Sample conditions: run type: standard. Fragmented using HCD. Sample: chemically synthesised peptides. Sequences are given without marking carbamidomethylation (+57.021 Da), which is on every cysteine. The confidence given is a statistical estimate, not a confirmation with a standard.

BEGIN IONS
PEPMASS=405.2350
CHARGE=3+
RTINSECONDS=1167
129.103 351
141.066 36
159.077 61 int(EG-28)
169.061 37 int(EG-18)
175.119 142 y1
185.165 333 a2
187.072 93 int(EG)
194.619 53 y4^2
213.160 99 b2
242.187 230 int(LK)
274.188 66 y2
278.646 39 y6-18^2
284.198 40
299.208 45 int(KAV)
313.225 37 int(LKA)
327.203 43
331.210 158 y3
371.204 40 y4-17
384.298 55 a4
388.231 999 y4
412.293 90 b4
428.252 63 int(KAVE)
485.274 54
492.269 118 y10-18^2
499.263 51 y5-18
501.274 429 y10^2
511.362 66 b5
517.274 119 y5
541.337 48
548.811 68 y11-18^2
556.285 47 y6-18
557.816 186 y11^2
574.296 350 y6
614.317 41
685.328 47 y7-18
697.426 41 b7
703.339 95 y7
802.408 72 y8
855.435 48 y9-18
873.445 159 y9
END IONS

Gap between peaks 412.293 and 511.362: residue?
Spacing 99.069 -> valine (V), residue mass 99.068.

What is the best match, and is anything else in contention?
VLKAVEGEGGVR (99%)

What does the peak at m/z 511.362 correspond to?
The signal at m/z 511.362 corresponds to b5, namely the first 5 residues (VLKAV), charge 1+.

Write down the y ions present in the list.
y1, y2, y3, y4, y5, y6, y7, y8, y9, y10 and y11.